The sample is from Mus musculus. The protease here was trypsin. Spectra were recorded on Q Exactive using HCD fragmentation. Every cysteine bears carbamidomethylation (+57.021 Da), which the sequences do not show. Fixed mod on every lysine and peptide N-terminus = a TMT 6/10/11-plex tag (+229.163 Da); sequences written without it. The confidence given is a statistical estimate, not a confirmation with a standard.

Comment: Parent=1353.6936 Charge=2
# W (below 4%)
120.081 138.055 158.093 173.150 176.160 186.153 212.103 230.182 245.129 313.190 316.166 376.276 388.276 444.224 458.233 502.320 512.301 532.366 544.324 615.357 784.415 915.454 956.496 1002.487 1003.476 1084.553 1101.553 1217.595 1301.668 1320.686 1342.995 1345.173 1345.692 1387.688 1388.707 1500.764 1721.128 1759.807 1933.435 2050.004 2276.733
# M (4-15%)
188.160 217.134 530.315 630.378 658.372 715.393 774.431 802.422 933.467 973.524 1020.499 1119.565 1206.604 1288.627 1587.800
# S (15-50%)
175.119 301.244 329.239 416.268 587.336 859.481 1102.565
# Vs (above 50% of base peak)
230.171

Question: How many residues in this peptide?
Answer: 25 residues in total.

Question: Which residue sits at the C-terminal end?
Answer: Arginine (R).

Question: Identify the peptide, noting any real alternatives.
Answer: VSNGAGSMSVSLVADENPFAQGALR - 99%

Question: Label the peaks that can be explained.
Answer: 175.119 (y1), 544.324 (y5), 615.357 (y6), 859.481 (y8), 973.524 (y9), 1102.565 (y10), 1217.595 (y11), 1288.627 (y12), 1387.688 (y13), 1500.764 (y14), 1587.800 (y15), 329.239 (b1), 416.268 (b2), 530.315 (b3), 587.336 (b4), 658.372 (b5), 715.393 (b6), 802.422 (b7), 933.467 (b8), 1020.499 (b9), 1119.565 (b10), 1206.604 (b11), 158.093 (y1-NH3), 956.496 (y9-NH3), 1084.553 (y10-H2O), 512.301 (b3-H2O), 784.415 (b7-H2O), 915.454 (b8-H2O), 1002.487 (b9-H2O), 1003.476 (b9-NH3), 1101.553 (b10-H2O), 1301.668 (b12-H2O), 301.244 (a1), 388.276 (a2), 502.320 (a3), 630.378 (a5), 774.431 (a7), 1345.173 (precursor-NH3^2), 212.103 (internal NP), 217.134 (internal PF-CO), 245.129 (internal PF), 316.166 (internal PFA), 444.224 (internal PFAQ), 120.081 (immonium F), 230.171 (intact tag)

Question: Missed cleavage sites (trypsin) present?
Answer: Zero.

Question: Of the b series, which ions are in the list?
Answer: b1, b2, b3, b4, b5, b6, b7, b8, b9, b10 and b11.